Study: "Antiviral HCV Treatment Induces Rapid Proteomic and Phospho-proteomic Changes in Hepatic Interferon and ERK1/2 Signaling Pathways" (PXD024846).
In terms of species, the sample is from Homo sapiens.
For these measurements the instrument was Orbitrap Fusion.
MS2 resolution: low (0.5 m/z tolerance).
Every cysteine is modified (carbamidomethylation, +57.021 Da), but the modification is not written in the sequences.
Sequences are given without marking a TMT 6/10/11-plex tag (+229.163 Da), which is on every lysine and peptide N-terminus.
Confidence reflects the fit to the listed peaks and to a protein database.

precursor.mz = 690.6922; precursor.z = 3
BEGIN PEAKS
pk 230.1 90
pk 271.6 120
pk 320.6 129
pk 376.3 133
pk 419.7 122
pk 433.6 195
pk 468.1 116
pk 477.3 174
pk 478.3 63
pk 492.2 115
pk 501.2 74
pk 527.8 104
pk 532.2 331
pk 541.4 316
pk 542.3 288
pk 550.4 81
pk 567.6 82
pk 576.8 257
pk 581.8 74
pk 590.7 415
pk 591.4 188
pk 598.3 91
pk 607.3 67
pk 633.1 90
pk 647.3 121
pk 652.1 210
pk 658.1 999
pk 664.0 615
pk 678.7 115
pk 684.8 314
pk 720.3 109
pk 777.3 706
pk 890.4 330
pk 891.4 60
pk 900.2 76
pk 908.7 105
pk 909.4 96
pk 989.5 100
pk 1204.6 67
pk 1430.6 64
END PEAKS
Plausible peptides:
1) SRS(ph)PESQVIGENTK 0.85
2) S(ph)RSPESQVIGENTK 0.15
PTMs: phosphorylation on S3
Elemental formula: C78[13C]8H147N22[15N]2O32P
Calculated monoisotopic mass: 2069.0560 Da
Matched intensity: 68%
Bond coverage: 8 of 13
Residues whose order the peaks leave open: S1-S3, P4-E5, S6-Q7, G10-E11
Annotation (first sequence):
BEGIN PEAKS
pk 230.1 90 "?"
pk 271.6 120 "b3-H3PO4++"
pk 320.6 129 "b3++ or b4-H3PO4++"
pk 376.3 133 "y1"
pk 419.7 122 "?"
pk 433.6 195 "b5++"
pk 468.1 116 "?"
pk 477.3 174 "y2"
pk 478.3 63 "y2 iso1"
pk 492.2 115 "b7-H3PO4++"
pk 501.2 74 "?"
pk 527.8 104 "?"
pk 532.2 331 "b7-H2O++"
pk 541.4 316 "b7++"
pk 542.3 288 "?"
pk 550.4 81 "y8-H2O++"
pk 567.6 82 "?"
pk 576.8 257 "?"
pk 581.8 74 "b8-H2O++"
pk 590.7 415 "b8++"
pk 591.4 188 "y3"
pk 598.3 91 "b9-H3PO4++"
pk 607.3 67 "?"
pk 633.1 90 "?"
pk 647.3 121 "b9++"
pk 652.1 210 "?"
pk 658.1 999 "p-H3PO4+++"
pk 664.0 615 "?"
pk 678.7 115 "?"
pk 684.8 314 "p-H2O+++"
pk 720.3 109 "y4 or b4-NH3"
pk 777.3 706 "y5"
pk 890.4 330 "y6"
pk 891.4 60 "y6 iso1"
pk 900.2 76 "?"
pk 908.7 105 "?"
pk 909.4 96 "?"
pk 989.5 100 "y7"
pk 1204.6 67 "y9"
pk 1430.6 64 "y11"
END PEAKS